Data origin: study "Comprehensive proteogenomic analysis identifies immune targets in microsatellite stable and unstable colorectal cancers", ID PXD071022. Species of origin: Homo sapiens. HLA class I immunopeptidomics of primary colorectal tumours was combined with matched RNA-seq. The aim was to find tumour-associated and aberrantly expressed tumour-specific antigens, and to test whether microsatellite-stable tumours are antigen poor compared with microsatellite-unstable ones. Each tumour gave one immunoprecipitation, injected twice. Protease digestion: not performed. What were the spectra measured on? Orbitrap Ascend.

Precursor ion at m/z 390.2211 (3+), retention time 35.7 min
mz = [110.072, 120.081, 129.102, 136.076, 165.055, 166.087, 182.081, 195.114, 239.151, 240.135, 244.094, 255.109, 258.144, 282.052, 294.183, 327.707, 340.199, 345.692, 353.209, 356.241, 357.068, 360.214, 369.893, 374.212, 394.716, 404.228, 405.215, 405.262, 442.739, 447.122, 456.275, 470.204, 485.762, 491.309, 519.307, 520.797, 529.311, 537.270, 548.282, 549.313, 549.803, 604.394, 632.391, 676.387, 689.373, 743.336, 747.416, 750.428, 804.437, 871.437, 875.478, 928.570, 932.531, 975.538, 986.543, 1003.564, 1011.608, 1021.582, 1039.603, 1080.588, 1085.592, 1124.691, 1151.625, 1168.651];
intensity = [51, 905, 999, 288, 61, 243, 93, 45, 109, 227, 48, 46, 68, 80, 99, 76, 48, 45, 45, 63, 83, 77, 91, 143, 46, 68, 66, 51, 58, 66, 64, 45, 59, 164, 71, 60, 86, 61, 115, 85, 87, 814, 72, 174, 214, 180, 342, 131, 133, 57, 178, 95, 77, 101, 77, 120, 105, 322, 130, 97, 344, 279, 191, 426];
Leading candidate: AKRYIDQKF, very high
PTMs: none
Chemical formula: C54H85N15O14
Calculated mass: 1167.6400 Da
Precursor mass error: +1.2 ppm
Explained intensity: 45%
Cleavages seen: 7 of 8
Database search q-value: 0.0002
Source protein: Serine/threonine-protein phosphatase 2A 56 kDa regulatory subunit alpha isoform (PPP2R5A, Q15172)
Position in protein: 180-188
Measured neutral mass: 1167.641 Da
Stretches of unproven order: K2-R3
Ion assignments: 120.08 imm. F | 136.08 imm. Y | 166.09 y1 | 294.18 y2 | 356.24 b3 | 374.21 b6²⁺ | 404.23 y3-H2O | 405.22 y3-NH3 | 491.31 a4 | 519.31 b4 | 537.27 y4 | 548.28 int. RYID | 549.31 y8²⁺ | 604.39 a5 | 632.39 b5 | 747.42 b6 | 875.48 b7 | 986.54 b8-NH3 | 1003.56 b8 | 1080.59 y8-NH3 | 1168.65 precursor